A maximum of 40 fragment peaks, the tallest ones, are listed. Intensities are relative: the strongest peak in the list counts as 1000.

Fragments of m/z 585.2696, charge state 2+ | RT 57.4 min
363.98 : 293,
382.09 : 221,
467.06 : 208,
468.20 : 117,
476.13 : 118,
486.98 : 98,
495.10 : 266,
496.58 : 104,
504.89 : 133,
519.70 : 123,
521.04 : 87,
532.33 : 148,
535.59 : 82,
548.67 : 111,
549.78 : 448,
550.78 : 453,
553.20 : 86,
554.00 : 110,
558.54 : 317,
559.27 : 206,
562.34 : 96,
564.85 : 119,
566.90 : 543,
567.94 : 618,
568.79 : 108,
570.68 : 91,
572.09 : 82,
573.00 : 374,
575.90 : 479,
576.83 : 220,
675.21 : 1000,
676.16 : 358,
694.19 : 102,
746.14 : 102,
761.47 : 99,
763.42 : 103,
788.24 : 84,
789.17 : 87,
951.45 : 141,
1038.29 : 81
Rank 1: MSYLPVDGC[+57.0215]K, very strong, 99%
PTMs: carbamidomethylation on C9 | Calculated monoisotopic mass: 1168.5257 Da | Explained intensity: 39% | Backbone bonds with an ion: 4 of 9
Fragment assignments:
675.21	y6
575.90	precursor-H2O++
676.16	y6 13C
363.98	b3-H2O or y3
495.10	b4
382.09	b3
467.06	a4 or y8-H2O++
951.45	y8
519.70	y9++
476.13	y8++
788.24	y7 or b7-H2O
1038.29	y9

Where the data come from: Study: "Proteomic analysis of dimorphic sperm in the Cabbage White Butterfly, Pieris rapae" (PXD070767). The sample comes from Pieris rapae rapae. Proteolysis: trypsin. Recorded with CID fragmentation (instrument: Orbitrap Fusion Lumos). Fragment masses are of low resolution, good to about 0.5 m/z.